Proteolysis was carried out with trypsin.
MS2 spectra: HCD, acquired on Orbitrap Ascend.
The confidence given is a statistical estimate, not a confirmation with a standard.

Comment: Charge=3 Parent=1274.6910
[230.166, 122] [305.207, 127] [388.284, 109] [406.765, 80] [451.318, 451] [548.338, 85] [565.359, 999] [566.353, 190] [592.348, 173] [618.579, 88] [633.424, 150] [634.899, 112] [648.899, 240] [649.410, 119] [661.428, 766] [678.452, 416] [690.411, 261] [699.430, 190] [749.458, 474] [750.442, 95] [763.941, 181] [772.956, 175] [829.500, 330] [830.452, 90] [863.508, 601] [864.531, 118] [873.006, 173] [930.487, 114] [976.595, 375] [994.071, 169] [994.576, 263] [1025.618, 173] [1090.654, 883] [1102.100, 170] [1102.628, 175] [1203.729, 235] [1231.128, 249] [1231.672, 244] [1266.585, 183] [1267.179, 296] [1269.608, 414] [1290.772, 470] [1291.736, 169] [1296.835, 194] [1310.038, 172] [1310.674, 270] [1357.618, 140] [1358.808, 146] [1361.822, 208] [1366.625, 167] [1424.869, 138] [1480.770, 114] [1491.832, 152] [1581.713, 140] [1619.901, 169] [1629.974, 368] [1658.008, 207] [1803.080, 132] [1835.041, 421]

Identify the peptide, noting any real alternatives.
[TMTpro]-RTVPPAVTGITFLSGGQSEEEASINLNAINK[TMTpro]
Confidence in the match: 99%
Also possible: n/a

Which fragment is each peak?
m/z 451.318: y1
m/z 565.359: y2
m/z 678.452: y3
m/z 976.595: y6
m/z 1090.654: y7
m/z 1203.729: y8
m/z 1290.772: y9
m/z 1361.822: y10
m/z 1619.901: y12
m/z 661.428: b3
m/z 592.348: b9^2+
m/z 648.899: b10^2+
m/z 699.430: b11^2+
m/z 772.956: b12^2+
m/z 1658.008: b13
m/z 829.500: b13^2+
m/z 873.006: b14^2+
m/z 994.071: b17^2+
m/z 1102.100: b19^2+
m/z 1231.128: b21^2+
m/z 548.338: y2-17
m/z 690.411: b11-18^2+
m/z 763.941: b12-18^2+
m/z 994.576: b17^2+ 13C

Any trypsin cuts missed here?
Yes: after R1 (1 in all).

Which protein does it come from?
Fructose-bisphosphate aldolase A (ALDOA, P04075, Homo sapiens), residues 259 to 289.

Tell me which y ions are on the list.
y1, y2, y3, y6, y7, y8, y9, y10 and y12.

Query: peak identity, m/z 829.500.
The signal at m/z 829.500 is annotated b13^2+: the first 13 residues (RTVPPAVTGITFL), charge 2+.